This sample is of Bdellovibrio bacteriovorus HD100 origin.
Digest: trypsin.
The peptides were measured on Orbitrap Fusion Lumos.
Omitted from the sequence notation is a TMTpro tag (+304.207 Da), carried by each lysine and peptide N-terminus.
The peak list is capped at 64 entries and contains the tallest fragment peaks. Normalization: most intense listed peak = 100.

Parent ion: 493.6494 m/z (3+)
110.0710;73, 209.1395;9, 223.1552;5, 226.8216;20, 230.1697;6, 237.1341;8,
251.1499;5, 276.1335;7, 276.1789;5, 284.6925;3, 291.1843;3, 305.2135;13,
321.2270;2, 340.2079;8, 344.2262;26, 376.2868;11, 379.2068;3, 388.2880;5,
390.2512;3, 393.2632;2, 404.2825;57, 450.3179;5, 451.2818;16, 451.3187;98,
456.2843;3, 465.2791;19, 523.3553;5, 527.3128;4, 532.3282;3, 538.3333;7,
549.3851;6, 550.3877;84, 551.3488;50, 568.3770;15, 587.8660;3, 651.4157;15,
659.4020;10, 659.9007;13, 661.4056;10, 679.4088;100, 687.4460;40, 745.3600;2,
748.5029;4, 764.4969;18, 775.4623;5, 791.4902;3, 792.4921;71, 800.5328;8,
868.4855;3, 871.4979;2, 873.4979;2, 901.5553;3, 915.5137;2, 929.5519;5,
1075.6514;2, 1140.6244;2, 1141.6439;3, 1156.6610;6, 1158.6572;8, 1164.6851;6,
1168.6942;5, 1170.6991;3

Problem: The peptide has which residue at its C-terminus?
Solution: Lysine (K).

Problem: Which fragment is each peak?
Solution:
m/z 110.0710: H immonium
m/z 209.1395: int. HV-CO
m/z 223.1552: int. LH-CO
m/z 237.1341: int. HV
m/z 251.1499: int. LH
m/z 276.1335: int. FQ
m/z 305.2135: whole tag
m/z 344.2262: y3++
m/z 376.2868: a1
m/z 379.2068: int. QLH
m/z 404.2825: b1
m/z 451.3187: y1
m/z 456.2843: y5-NH3++
m/z 465.2791: b5++
m/z 523.3553: a2
m/z 538.3333: y6++
m/z 550.3877: y2
m/z 551.3488: b2
m/z 651.4157: a3
m/z 679.4088: b3
m/z 687.4460: y3
m/z 764.4969: a4
m/z 775.4623: b4-NH3
m/z 792.4921: b4
m/z 800.5328: y4
m/z 901.5553: a5
m/z 929.5519: b5
m/z 1075.6514: y6

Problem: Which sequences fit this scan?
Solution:
  VFQLHVK - confident

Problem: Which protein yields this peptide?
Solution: DUF3108 domain-containing protein (Bd1501, Q6MMX2), residues 220 to 226.

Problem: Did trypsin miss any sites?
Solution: No missed sites.